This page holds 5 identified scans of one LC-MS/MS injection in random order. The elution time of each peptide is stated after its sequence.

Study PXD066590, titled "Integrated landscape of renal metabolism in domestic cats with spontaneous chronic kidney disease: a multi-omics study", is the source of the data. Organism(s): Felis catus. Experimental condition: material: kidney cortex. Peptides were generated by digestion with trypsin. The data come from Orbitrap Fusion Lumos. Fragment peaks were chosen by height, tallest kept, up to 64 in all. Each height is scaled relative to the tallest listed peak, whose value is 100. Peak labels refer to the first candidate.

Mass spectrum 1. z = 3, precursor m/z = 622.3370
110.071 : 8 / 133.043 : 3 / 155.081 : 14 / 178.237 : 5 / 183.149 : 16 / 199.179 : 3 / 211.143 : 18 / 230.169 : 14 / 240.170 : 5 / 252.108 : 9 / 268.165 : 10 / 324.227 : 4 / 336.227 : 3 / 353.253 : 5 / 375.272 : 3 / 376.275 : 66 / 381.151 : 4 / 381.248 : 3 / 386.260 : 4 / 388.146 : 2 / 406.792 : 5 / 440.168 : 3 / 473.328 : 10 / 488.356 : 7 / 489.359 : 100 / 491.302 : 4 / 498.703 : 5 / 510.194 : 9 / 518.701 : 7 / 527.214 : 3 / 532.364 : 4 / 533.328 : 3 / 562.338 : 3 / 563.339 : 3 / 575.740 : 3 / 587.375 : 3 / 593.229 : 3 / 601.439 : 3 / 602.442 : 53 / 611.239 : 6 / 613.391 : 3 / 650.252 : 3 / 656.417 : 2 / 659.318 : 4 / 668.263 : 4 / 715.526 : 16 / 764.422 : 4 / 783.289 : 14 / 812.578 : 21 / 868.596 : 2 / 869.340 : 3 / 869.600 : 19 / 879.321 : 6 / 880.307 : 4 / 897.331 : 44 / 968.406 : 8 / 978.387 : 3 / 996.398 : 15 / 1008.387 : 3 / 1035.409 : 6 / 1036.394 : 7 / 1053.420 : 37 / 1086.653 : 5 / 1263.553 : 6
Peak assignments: Imm-H = 110.071, internal GP = 155.081, internal PL-CO = 183.149, internal PL = 211.143, tag ion = 230.169, b2 = 252.108, internal GPL = 268.165, internal PLI = 324.227, y1 = 376.275, b3 = 381.151, internal GPLI = 381.248, internal TGDN = 388.146, y5++ = 406.792, b8-H2O++ = 440.168, y2 = 489.359, b9++ = 498.703, b4 = 510.194, b10-NH3++ = 518.701, b10++ = 527.214, b11++ = 575.740, b5-H2O = 593.229, y3 = 602.442, b5 = 611.239, b6-H2O = 650.252, b6 = 668.263, y4 = 715.526, b7 = 783.289, y5 = 812.578, a8 = 869.340, y6 = 869.600, b8-H2O = 879.321, b8-NH3 = 880.307, b8 = 897.331, a9 = 968.406, b9-H2O = 978.387, b9 = 996.398, b10-H2O = 1035.409, b10-NH3 = 1036.394, b10 = 1053.420, b12 = 1263.553
Candidate peptides:
* HNEETGDNVGPLIIK(tmt), 99%
Retention time: 60.9 min

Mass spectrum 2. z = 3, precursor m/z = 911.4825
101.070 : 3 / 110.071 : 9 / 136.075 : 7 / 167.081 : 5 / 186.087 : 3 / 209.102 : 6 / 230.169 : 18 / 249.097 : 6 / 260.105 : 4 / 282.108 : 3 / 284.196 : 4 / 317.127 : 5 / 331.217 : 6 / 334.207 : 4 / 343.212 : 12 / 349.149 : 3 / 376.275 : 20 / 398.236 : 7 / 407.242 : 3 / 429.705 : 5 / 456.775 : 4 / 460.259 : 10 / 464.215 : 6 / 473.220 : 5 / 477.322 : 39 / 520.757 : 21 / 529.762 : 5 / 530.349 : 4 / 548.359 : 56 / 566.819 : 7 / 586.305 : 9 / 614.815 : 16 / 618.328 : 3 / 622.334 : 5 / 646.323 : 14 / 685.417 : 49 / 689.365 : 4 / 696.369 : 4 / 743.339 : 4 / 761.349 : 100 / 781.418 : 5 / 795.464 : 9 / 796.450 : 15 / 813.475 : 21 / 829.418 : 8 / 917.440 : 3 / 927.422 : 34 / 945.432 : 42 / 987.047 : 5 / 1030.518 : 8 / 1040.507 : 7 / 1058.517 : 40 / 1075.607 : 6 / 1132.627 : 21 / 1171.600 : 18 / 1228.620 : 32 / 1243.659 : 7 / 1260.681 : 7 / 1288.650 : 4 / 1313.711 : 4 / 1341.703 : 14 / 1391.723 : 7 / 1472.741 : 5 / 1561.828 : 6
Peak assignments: Imm-Q = 101.070, Imm-H = 110.071, Imm-Y = 136.075, internal QG = 186.087, internal HA = 209.102, tag ion = 230.169, internal MQ = 260.105, internal LLG = 284.196, internal MQG = 317.127, b1 = 331.217, y4-H2O++ = 334.207, y4++ = 343.212, internal QGY = 349.149, y1 = 376.275, y5-H2O++ = 398.236, y5++ = 407.242, y6++ = 456.775, b2 = 460.259, y2 = 477.322, y3-H2O = 530.349, y3 = 548.359, y8++ = 566.819, a4 = 618.328, y9-NH3++ = 622.334, b4 = 646.323, y4 = 685.417, y10++ = 696.369, b5-H2O = 743.339, b5 = 761.349, y12++ = 781.418, y5-H2O = 795.464, y5-NH3 = 796.450, y5 = 813.475, a7 = 917.440, b7-H2O = 927.422, b7 = 945.432, a8 = 1030.518, b8-H2O = 1040.507, b8 = 1058.517, y7 = 1075.607, y8 = 1132.627, b9 = 1171.600, b10 = 1228.620, y9-NH3 = 1243.659, y9 = 1260.681, a11 = 1313.711, b11 = 1341.703, y10 = 1391.723, b12 = 1472.741, y12 = 1561.828
Candidate peptides:
* (tmt)-TEGEDPSLLGLMQGYVQHATK(tmt), 99%
Retention time: 144.5 min

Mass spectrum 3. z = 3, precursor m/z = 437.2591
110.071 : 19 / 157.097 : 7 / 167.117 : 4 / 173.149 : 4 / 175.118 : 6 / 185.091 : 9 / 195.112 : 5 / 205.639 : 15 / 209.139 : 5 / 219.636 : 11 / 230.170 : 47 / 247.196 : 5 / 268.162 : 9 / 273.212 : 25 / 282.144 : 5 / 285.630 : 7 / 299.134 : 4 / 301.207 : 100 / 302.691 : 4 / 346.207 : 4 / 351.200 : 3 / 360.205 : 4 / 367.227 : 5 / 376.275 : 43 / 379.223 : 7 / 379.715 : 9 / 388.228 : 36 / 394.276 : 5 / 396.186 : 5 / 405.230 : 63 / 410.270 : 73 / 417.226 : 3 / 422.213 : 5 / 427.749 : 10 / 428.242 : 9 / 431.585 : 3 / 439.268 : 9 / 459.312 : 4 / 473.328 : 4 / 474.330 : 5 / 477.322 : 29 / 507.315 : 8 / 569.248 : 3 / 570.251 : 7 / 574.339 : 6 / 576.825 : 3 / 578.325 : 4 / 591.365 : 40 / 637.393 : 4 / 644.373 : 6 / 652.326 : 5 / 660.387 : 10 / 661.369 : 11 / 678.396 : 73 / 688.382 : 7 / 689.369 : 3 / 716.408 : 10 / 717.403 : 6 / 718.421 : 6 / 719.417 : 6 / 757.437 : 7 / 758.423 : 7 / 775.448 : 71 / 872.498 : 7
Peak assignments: Imm-H = 110.071, internal PS-CO = 157.097, internal PP-CO = 167.117, internal PS = 185.091, internal PP = 195.112, b2++ = 219.636, tag ion = 230.170, b3++ = 268.162, a1 = 273.212, internal PPS = 282.144, internal PSN = 299.134, b1 = 301.207, b5-H2O++ = 351.200, b5++ = 360.205, y1 = 376.275, y5-H2O++ = 379.223, y5-NH3++ = 379.715, y5++ = 388.228, internal PPSN = 396.186, a2 = 410.270, b6++ = 417.226, y6-H2O++ = 427.749, y6-NH3++ = 428.242, precursor-NH3+++ = 431.585, y2-H2O = 459.312, y2 = 477.322, y3-NH3 = 574.339, y3 = 591.365, y4-H2O = 660.387, y4-NH3 = 661.369, y4 = 678.396, y5-H2O = 757.437, y5-NH3 = 758.423, y5 = 775.448, y6 = 872.498
Candidate peptides:
* (tmt)-AHPPSNTK(tmt), 99%
Retention time: 18.1 min

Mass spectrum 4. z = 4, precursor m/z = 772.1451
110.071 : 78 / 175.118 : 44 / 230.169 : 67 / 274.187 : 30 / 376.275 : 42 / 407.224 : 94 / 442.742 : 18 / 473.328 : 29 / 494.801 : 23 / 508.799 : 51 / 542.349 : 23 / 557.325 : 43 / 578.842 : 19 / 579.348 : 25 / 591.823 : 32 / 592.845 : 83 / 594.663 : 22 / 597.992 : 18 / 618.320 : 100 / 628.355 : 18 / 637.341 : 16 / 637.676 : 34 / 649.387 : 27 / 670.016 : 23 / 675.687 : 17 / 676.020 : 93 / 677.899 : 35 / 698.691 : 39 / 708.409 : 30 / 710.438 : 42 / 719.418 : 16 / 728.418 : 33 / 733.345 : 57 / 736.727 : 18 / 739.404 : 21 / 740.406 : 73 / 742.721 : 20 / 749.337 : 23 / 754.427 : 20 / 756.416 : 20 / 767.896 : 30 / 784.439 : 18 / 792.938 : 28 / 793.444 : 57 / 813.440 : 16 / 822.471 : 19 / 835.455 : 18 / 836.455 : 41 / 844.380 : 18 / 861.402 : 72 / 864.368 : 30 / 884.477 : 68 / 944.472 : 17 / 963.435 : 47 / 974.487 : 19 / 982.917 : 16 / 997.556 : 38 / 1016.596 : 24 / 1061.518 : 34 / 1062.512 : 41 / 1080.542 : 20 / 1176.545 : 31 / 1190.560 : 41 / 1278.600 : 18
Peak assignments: Imm-H = 110.071, y1 = 175.118, tag ion = 230.169, y2 = 274.187, b4++ = 508.799, b5++ = 557.325, b6++ = 592.845, y6 = 618.320, b13+++ = 637.341, b13+++ isotope = 637.676, b7++ = 649.387, b14+++ = 675.687, b8++ = 677.899, b9-H2O++ = 719.418, b9++ = 728.418, y7 = 733.345, b10++ = 792.938, b11++ = 836.455, y8-NH3 = 844.380, y8 = 861.402, y9 = 974.487, b4 = 1016.596, y10 = 1061.518, y11 = 1176.545
Candidate peptides:
* (tmt)-K(tmt)WENPALGTESHTDSLQN(deam)GSAEVR, 98%
Retention time: 62.5 min

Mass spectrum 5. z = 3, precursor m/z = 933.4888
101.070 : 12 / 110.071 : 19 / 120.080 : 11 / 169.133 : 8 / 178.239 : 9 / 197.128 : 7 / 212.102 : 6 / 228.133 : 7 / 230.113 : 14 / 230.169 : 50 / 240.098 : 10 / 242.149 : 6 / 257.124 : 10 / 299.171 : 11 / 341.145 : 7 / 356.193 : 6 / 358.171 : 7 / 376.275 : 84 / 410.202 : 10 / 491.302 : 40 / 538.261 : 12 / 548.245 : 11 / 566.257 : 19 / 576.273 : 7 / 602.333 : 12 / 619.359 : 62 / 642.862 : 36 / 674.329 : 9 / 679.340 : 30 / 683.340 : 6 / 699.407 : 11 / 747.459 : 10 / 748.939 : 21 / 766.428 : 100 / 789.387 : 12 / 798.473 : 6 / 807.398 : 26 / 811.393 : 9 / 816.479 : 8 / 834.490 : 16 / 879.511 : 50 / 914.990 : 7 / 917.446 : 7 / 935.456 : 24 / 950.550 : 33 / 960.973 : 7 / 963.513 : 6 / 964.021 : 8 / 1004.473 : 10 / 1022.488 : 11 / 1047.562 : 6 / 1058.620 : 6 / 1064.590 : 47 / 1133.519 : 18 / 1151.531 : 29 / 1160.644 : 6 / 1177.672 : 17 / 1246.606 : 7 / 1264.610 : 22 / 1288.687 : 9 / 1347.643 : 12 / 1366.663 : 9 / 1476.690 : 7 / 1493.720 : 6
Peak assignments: Imm-Q = 101.070, Imm-H = 110.071, Imm-F = 120.080, internal TQ-H2O = 212.102, internal LN = 228.133, internal TQ = 230.113, tag ion = 230.169, internal LQ = 242.149, internal QQ = 257.124, internal LNA = 299.171, internal QLN = 356.193, internal TQQ = 358.171, y1 = 376.275, y2 = 491.302, a5 = 538.261, b5-H2O = 548.245, b5 = 566.257, b10++ = 576.273, y3-NH3 = 602.333, y3 = 619.359, b12-H2O++ = 674.329, b6 = 679.340, b12++ = 683.340, y4 = 766.428, b7-H2O = 789.387, b7 = 807.398, b14++ = 811.393, y5 = 879.511, b8-H2O = 917.446, b8 = 935.456, y6 = 950.550, b9-H2O = 1004.473, b9 = 1022.488, y7-NH3 = 1047.562, y7 = 1064.590, b10-H2O = 1133.519, b10 = 1151.531, y8-NH3 = 1160.644, y8 = 1177.672, b11-H2O = 1246.606, b11 = 1264.610, b12-H2O = 1347.643, b13-NH3 = 1476.690, b13 = 1493.720
Candidate peptides:
* EAVEHLQQSELTQQLNALFQDK(tmt), 99%
Retention time: 142.7 min